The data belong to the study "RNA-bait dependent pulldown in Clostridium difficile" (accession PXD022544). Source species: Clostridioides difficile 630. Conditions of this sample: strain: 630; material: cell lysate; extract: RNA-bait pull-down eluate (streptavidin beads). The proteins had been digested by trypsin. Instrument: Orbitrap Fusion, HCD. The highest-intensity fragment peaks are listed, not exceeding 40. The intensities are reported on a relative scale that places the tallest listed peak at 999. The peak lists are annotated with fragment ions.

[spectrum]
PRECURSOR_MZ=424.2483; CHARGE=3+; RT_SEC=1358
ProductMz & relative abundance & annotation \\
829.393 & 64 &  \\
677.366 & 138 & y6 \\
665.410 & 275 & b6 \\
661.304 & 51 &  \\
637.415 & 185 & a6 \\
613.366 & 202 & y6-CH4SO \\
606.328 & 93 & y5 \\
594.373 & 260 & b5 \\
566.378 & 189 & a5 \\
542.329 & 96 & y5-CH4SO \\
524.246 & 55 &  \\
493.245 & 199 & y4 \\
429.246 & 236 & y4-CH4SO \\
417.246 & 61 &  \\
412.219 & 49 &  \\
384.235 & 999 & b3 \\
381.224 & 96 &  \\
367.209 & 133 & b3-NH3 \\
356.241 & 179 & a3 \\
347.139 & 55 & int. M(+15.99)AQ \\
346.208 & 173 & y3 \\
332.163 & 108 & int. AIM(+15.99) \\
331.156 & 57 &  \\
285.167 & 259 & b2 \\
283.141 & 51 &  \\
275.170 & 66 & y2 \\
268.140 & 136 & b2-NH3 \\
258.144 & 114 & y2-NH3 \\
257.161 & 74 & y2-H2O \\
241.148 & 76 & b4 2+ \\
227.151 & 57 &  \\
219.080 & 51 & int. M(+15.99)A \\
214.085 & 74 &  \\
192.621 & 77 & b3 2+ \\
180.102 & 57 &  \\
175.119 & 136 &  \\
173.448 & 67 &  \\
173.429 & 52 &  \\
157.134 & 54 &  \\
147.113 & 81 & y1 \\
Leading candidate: QRVPLAIM(+15.99)AQK [99%]
Modifications: oxidation on M8; Chemical formula: C55H99N17O15S; Precursor error: +0.3 ppm; Bond coverage: 9 of 10; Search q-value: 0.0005; Protein match: Aldehyde-alcohol dehydrogenase (adhE1, Q184F6); Protein positions: 50-60; Species: Clostridioides difficile; Residues whose order the peaks leave open: Q1-R2